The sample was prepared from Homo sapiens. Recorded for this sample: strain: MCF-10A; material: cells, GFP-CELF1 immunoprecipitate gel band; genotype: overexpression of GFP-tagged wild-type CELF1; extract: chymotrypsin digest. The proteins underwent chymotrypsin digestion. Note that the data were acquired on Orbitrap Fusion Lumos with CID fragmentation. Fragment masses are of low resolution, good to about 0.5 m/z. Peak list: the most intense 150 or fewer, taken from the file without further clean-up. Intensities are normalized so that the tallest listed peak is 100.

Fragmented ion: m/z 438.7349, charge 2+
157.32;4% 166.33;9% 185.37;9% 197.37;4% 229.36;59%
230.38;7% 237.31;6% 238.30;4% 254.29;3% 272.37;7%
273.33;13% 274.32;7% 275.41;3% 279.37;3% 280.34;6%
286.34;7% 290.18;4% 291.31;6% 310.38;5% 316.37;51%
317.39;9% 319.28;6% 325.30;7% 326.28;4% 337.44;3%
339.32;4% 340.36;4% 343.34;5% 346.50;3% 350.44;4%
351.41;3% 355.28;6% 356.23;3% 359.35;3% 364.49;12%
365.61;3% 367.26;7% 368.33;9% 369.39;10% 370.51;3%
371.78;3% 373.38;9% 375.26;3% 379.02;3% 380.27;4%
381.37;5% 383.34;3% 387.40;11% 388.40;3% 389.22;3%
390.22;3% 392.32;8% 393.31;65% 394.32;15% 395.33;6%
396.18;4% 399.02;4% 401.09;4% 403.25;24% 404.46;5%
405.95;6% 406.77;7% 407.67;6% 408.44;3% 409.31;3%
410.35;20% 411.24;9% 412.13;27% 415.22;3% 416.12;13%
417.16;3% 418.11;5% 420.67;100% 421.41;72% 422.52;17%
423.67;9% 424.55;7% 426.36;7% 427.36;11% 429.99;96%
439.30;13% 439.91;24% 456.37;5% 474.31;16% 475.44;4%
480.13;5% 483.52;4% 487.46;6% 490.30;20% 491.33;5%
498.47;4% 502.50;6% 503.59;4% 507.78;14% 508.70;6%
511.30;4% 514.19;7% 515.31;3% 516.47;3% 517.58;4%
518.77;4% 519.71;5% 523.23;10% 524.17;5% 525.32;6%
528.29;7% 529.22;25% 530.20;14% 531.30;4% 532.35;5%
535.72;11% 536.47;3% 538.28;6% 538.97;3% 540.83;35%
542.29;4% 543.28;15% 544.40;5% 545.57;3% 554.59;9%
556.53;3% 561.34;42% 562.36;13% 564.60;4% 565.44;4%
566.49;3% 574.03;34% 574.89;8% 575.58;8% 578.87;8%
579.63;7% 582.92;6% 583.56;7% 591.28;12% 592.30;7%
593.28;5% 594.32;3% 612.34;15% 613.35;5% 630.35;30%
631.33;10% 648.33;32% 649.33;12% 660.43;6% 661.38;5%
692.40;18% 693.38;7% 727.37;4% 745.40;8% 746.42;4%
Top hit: ALTTSSSPL, 0.99
Modified residues: none | Molecular formula: C37H65N9O15 | Intensity explained: 31% | Cleavages seen: 7 of 8 | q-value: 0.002 | Protein's organism: Homo sapiens | Observed mass: 875.455 Da | Peptide ends: one end was not made by the enzyme | Order not fixed by the main ion series: A1-L2
Peak assignments:
229.36	y2
316.37	y3
387.40	b4
388.40	b4 13C
403.25	y4
429.99	precursor-H2O++
474.31	b5
475.44	b5 13C
490.30	y5
491.33	y5 13C
543.28	b6-H2O
544.40	b6-H2O 13C
561.34	b6
562.36	b6 13C
591.28	y6
630.35	b7-H2O
631.33	b7-H2O 13C
648.33	b7
649.33	b7 13C
692.40	y7
693.38	y7 13C
727.37	b8-H2O
745.40	b8
746.42	b8 13C